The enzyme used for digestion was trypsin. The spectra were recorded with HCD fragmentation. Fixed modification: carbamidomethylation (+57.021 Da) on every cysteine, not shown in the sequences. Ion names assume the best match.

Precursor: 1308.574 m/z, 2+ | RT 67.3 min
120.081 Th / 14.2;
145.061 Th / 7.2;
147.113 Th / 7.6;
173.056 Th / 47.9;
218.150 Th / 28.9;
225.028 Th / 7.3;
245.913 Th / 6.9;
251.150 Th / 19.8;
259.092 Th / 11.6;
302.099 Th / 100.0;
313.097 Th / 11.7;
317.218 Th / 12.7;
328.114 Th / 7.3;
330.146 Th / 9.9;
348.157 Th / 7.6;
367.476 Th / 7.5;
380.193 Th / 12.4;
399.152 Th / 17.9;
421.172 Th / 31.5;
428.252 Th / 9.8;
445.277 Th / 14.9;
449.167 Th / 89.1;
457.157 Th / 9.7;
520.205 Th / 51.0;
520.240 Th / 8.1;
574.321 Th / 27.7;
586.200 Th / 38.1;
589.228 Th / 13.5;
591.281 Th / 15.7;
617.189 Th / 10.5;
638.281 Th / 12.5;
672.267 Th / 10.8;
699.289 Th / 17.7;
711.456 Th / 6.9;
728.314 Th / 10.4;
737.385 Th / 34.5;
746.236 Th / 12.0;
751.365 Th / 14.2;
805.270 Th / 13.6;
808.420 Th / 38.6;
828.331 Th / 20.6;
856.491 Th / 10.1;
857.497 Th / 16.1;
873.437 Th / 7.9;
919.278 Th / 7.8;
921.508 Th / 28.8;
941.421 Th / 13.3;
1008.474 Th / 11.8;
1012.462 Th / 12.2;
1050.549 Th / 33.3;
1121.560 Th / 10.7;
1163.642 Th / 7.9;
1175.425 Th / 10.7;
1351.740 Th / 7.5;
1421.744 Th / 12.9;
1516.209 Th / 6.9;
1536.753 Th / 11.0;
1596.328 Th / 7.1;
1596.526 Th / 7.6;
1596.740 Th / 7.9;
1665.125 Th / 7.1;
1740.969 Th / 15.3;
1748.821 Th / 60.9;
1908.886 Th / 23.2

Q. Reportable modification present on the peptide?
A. Yes, specifically carbamylation on the N-terminus.

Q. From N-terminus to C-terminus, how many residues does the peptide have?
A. Length: 22 residues.

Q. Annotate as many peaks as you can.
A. 302.10 (b2); 449.17 (b3); 1748.82 (y15); 520.21 (b4); 173.06 (b1); 808.42 (y7); 586.20 (internal PDDEE); 737.39 (y6); 1050.55 (y9); 421.17 (a3); 218.15 (y2); 921.51 (y8); 574.32 (y5); 699.29 (internal PDDEEI); 445.28 (y4); 120.08 (Imm-F); 589.23 (b5-H2O); 317.22 (y3); 259.09 (internal EE); 1536.75 (y13); 330.15 (internal EFA-H2O); 428.25 (y4-NH3); 457.16 (internal PDDE); 520.24 (internal YEQV); 1163.64 (y10); 147.11 (y1); 348.16 (internal EFA); 328.11 (internal PDD); 145.06 (a1)

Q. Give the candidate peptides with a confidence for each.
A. (+43.01)-EEFASTCPDDEEIELAYEQVAK (confidence 0.99)

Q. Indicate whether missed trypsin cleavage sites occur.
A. Missed cleavages: none.

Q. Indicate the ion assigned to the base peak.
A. m/z 302.099 is due to b2, that is, the first 2 residues (EE), charge 1+.

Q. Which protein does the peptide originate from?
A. Chloride intracellular channel protein 1 (CLIC1, O00299), residues 217 to 238.